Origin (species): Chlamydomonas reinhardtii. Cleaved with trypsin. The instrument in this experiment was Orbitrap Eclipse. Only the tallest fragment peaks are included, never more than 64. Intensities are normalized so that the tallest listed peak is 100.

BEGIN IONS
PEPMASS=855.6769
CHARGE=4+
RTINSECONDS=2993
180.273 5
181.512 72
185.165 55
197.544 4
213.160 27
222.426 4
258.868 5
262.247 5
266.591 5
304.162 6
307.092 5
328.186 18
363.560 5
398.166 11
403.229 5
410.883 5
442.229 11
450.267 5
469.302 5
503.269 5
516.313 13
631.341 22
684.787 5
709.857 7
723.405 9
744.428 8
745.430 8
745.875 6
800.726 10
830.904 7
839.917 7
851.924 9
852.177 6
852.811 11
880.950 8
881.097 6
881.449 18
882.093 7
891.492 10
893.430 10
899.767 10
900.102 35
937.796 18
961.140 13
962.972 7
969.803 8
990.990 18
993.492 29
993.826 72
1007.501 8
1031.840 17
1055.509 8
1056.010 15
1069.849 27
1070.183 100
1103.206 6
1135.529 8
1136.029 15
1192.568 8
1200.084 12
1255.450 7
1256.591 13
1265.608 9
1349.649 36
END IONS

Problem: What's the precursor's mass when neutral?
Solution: Applying (m/z − 1.00728) × 4 yields 3418.678 Da.

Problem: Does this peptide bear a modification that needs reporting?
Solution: Yep: carbamidomethylation on C12.

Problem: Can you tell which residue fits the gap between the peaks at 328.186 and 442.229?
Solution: With a residue mass of 114.043, asparagine (N) matches the gap of 114.043.

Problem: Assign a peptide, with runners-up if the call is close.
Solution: LVDNPAIGKELC(+57.02)EGYWRPGNGAMFLDLVER
How sure: firm, 99%

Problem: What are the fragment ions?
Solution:
y26+++ iso1: 993.826
a2+: 185.165
y26+++: 993.492
y28+++: 1069.849
b2+: 213.160
y5+: 631.341
b3+: 328.186
y17++: 990.990
y19++ iso1: 1136.029
y18++ iso1: 1056.010
y21++: 1256.591
y4+: 516.313
y25+++: 961.140
b4+: 442.229
DNPA internal: 398.166
y7+: 891.492
y23+++: 899.767
b7+: 723.405
y18++: 1055.509
y15++: 880.950
y19++: 1135.529
y6+: 744.428
y13++: 709.857
y2+: 304.162
y3+: 403.229